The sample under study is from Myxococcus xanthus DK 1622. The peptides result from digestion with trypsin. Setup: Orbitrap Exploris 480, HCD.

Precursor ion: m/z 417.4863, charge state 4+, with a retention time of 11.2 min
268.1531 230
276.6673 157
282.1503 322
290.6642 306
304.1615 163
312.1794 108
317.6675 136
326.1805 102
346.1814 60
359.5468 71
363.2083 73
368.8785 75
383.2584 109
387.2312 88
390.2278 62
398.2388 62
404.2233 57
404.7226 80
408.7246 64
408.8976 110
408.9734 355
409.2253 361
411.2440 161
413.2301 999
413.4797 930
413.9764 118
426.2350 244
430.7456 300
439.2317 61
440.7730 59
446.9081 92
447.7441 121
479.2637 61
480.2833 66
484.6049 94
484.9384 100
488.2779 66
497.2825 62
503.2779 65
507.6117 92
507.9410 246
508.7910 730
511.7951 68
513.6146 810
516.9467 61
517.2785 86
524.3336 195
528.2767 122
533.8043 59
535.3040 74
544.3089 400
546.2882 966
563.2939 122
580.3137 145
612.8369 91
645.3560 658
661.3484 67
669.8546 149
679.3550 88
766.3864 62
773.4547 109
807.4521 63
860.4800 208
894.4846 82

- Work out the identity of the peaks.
  413.2301: parent-NH3++++
546.2882: y4
413.4797: parent-NH3++++ 13C
513.6146: y14+++
508.7910: y9++
645.3560: y5
544.3089: y10++
282.1503: b5-NH3++
290.6642: b5++
430.7456: y7++
426.2350: b4-NH3
860.4800: y7
304.1615: y2
669.8546: y12++
580.3137: b5
317.6675: b6-NH3++
528.2767: y4-H2O
563.2939: b5-NH3
447.7441: b9++
408.8976: y11+++
773.4547: y6
326.1805: b6++
484.9384: y13+++ 13C
484.6049: y13+++
446.9081: y12+++
612.8369: y11++
387.2312: y6++
894.4846: b9
535.3040: y10-H2O++
363.2083: y10+++
511.7951: b10++
661.3484: y12-NH3++
480.2833: y8++
503.2779: b10-NH3++
807.4521: b8
439.2317: b9-NH3++
346.1814: b7-NH3++
404.2233: b8++

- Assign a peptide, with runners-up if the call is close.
  KSLNHAGVSKVEIER
Match confidence: almost certain

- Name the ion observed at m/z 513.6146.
  The ion at m/z 513.6146 is y14+++, corresponding to the last 14 residues (SLNHAGVSKVEIER), charge 3+.

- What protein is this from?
  Small ribosomal subunit protein uS3 (rpsC, Q1D769), residues 44 to 58.

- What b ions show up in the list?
  b5, b6, b8, b9 and b10.